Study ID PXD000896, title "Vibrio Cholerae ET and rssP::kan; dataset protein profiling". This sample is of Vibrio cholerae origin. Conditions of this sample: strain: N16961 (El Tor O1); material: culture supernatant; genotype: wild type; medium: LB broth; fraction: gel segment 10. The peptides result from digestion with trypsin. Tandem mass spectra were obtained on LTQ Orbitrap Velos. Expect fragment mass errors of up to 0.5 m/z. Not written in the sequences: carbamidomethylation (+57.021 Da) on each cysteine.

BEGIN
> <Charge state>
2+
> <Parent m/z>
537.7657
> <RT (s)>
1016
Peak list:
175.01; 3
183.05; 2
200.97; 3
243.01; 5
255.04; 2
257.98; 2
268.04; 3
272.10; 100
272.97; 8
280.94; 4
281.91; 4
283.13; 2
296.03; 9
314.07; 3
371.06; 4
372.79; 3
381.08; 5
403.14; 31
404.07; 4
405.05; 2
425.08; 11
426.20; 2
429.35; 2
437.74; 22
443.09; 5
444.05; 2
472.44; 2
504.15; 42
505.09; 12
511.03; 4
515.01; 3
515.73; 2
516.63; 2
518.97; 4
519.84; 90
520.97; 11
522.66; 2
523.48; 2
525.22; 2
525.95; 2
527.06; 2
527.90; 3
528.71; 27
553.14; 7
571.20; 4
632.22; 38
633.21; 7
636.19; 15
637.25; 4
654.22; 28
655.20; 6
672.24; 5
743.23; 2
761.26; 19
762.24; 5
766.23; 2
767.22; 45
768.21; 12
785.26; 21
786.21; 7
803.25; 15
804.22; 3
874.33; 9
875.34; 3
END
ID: EALEQTMPR (near certain, 99%)
Formula: C44H75N13O16S
Monoisotopic mass: 1073.5175 Da
Error: -0.6 ppm
Matched intensity: 62%
Bond coverage: 7 of 8
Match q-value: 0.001
Precursor neutral mass: 1073.517 Da
Order not fixed by the main ion series: E1-A2
Peak annotations:
- y2, 272.10
- y4, 504.15
- y5, 632.22
- y3, 403.14
- b6-H2O, 654.22
- prec-H2O²⁺, 528.71
- y7²⁺, 437.74
- b7-H2O, 785.26
- y6, 761.26
- b7, 803.25
- y4 13C, 505.09
- b4-H2O, 425.08
- b3-H2O, 296.03
- y7, 874.33
- y5 13C, 633.21
- b5-H2O, 553.14
- y6²⁺, 381.08
- b4, 443.09
- b6, 672.24
- y6 13C, 762.24
- b5, 571.20
- y3 13C, 404.07
- b7 13C, 804.22
- b2, 200.97
- y1, 175.01
- y7 13C, 875.34
- b3, 314.07
- y6-H2O, 743.23
- b4-H2O 13C, 426.20